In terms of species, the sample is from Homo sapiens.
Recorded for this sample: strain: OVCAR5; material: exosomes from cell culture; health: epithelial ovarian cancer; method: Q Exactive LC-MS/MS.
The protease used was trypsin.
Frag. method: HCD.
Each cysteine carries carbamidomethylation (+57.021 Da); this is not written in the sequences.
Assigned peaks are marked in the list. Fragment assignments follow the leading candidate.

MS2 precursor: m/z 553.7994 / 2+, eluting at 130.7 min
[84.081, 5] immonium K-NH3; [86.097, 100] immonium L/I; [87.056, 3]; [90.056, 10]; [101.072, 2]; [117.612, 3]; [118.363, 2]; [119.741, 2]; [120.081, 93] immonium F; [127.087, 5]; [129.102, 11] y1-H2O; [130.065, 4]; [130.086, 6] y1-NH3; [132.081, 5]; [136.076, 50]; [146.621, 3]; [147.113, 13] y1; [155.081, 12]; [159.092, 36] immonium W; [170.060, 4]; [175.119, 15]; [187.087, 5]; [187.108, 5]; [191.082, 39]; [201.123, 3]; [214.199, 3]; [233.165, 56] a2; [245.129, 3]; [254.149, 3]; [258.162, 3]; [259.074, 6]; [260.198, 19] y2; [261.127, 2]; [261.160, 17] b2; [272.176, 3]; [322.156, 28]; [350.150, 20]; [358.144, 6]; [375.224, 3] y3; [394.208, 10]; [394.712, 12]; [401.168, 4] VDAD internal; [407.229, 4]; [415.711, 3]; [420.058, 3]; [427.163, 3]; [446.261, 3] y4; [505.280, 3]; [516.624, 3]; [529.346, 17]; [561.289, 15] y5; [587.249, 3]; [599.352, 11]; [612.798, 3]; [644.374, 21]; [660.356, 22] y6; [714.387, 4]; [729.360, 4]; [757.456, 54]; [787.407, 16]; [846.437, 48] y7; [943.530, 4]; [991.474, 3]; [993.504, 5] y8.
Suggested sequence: LFWVDADLK
Chance of being right: 99%
Competing matches: none close
Modifications: none | Calculated mass: 1105.5808 Da | Mass error: +3.1 ppm | Intensity explained: 52% | Bonds covered: 8 of 8 | Species: Homo sapiens | Residues the ladder does not order: none